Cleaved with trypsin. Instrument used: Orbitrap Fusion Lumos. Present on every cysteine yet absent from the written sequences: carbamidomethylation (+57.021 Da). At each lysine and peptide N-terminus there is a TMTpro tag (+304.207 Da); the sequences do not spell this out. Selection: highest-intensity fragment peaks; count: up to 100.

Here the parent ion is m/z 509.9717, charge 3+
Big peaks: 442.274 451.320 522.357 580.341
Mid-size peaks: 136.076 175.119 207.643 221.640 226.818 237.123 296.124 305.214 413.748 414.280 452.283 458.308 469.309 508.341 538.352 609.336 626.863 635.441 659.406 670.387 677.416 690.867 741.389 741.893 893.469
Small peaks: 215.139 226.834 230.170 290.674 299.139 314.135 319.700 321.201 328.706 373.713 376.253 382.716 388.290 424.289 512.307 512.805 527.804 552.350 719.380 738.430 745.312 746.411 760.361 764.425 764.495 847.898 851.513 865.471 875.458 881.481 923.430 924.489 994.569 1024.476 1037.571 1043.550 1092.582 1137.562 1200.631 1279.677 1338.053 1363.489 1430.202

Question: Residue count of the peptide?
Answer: A total of 8 residues.

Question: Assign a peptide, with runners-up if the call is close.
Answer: FQPSEIAK [0.99]

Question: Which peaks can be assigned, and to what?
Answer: 296.124 = PSE-H2O internal | 305.214 = whole tag | 314.135 = PSE internal | 424.289 = a1 | 451.320 = y1 | 452.283 = b1 | 522.357 = y2 | 552.350 = a2 | 580.341 = b2 | 635.441 = y3 | 746.411 = b4-H2O | 764.425 = b4 | 851.513 = y5 | 865.471 = a5 | 875.458 = b5-H2O | 893.469 = b5

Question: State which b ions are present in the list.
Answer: b1, b2, b4 and b5.

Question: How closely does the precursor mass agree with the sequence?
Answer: The expected m/z is 509.9724, making the error -1.4 ppm.

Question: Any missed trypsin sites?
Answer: Count: 0.